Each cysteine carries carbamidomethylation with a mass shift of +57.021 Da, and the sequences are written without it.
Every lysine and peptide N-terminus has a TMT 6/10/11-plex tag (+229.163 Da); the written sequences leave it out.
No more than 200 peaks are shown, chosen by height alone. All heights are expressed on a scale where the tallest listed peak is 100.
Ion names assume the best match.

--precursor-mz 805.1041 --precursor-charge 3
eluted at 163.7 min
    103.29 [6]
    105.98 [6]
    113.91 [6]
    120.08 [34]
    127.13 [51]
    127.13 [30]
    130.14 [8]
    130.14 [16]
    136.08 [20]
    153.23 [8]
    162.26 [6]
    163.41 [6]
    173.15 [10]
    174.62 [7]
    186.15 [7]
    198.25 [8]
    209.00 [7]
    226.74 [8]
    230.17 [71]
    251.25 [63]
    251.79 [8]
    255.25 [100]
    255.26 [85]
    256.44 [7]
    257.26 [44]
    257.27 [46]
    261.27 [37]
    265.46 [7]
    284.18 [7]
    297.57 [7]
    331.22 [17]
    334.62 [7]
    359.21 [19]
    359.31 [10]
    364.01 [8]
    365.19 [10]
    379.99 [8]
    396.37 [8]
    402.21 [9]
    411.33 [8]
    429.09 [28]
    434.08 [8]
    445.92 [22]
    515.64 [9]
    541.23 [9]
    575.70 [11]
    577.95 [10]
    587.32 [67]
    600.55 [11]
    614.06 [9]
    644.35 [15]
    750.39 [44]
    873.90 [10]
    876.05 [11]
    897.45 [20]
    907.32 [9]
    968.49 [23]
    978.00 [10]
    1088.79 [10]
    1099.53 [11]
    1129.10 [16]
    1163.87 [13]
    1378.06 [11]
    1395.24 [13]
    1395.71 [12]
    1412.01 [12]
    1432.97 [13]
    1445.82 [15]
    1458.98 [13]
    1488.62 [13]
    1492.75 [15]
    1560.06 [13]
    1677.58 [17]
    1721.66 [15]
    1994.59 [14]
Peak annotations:
  644.35 y5
  1445.82 y10
  359.21 b1 +E
  587.32 b3 +LD
  750.39 b4 +Y
  897.45 b5 +F
  968.49 b6 +A
  1099.53 b7 +M
  402.21 y3-NH3
  331.22 a1
  120.08 F immonium
  136.08 Y immonium
  230.17 intact tag
  127.13 reporter
  127.13 reporter
  130.14 reporter
  130.14 reporter
Interpretation: ELDYFAMALEKPQRPF, probability 85% or another sequence or form, probability 15%
PTMs: only the fixed ones | Formula: C107[13C]8H175N23[15N]2O29S | Monoisotopic mass: 2412.2917 Da | Error: -0.5 ppm | Matched intensity: 34%

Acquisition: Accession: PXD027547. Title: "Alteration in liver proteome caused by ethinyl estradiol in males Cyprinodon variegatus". organism=Cyprinodon variegatus. Sample conditions: run type: fraction series; material: liver; sex: male; TMT mix: 5 ethinyl estradiol 100 ng/L pools and 5 solvent control (DMSO) pools; time: 7 days exposure. Digested with trypsin. The data come from LTQ Orbitrap Elite.